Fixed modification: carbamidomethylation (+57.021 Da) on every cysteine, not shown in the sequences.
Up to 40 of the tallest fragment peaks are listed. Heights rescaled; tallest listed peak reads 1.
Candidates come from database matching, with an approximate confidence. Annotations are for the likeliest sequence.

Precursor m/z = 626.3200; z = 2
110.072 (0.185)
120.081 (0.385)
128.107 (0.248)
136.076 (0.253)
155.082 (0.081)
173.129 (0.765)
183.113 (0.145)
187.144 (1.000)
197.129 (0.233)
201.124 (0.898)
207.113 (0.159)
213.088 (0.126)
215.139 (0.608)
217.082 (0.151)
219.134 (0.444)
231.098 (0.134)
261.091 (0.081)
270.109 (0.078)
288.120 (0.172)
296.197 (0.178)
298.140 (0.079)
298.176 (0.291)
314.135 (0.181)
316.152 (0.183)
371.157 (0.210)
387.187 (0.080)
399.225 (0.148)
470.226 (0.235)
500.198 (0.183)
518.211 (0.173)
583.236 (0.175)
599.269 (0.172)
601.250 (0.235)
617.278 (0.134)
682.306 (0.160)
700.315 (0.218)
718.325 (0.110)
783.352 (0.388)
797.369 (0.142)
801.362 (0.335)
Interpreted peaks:
219.134: y2 +IS
201.124: b2 +VT
316.152: b3 +D
387.187: b4 +A
617.278: b6 +TE
718.325: b7 +T
183.113: b2-H2O
298.140: b3-H2O
470.226: b5-H2O
599.269: b6-H2O
700.315: b7-H2O
801.362: b8-H2O
173.129: a2
270.109: internal TDA-H2O
288.120: internal TDA
Candidate: VTDATETTITIS (confidence 99%)
Modifications: none
Molecular formula: C52H90N12O23
Theoretical neutral mass: 1250.6242 Da
Bond coverage: 6 of 11
Protein match: Fibronectin (FN1, P02751)
Observed mass: 1250.625 Da
Peptide ends: one end was not made by the enzyme
Residues whose order the peaks leave open: V1-T2, T5-E6, T8-T10, I11-S12

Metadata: Source species: Homo sapiens. Conditions of this sample: material: brain microvessels; extract: tryptic peptides (FASP). Protease: trypsin. Instrument = Q Exactive HF; fragmentation = HCD.